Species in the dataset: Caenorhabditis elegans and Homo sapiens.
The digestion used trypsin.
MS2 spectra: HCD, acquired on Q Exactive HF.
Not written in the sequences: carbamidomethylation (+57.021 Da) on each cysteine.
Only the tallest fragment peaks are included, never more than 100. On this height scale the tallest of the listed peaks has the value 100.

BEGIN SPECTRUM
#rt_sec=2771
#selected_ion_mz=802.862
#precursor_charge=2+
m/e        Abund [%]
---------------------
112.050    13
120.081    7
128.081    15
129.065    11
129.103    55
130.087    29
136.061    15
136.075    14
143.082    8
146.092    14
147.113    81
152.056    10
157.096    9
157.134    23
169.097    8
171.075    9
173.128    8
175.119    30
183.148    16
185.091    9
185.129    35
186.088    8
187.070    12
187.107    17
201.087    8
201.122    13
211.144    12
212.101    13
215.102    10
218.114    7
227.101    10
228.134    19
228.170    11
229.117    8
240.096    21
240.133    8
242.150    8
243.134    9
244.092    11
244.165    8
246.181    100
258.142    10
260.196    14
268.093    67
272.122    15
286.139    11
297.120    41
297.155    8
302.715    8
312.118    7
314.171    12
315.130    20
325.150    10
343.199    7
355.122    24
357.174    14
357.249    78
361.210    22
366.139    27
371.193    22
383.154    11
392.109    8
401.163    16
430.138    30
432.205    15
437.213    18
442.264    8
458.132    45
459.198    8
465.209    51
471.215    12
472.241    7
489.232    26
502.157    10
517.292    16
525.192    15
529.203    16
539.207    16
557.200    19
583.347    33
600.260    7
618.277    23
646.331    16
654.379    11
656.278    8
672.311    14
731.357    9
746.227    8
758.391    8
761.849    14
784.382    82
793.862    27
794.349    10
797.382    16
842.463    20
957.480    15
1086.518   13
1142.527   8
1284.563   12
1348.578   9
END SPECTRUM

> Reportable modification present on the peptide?
Yes, the peptide carries oxidation on M4.

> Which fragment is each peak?
147.113 y1; 357.249 y3; 129.103 y1-H2O; 583.347 y5; 130.087 y1-NH3; 793.862 p-H2O^2; 355.122 b3-NH3; 240.096 b2-NH3; 842.463 y8; 957.480 y9; 357.174 int. STAP; 260.196 y2; 1086.518 y10; 654.379 y6; 502.157 b4-NH3; 794.349 p-NH3^2; 1348.578 y12; 392.109 int. DM(ox)E; 746.227 b6-NH3

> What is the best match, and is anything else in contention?
QQDM(ox)EDSTAPEPLK, 0.99

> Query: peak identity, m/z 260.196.
m/z 260.196 = y2; the last 2 residues (LK), charge 1+.

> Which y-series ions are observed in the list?
y1, y2, y3, y5, y6, y8, y9, y10 and y12.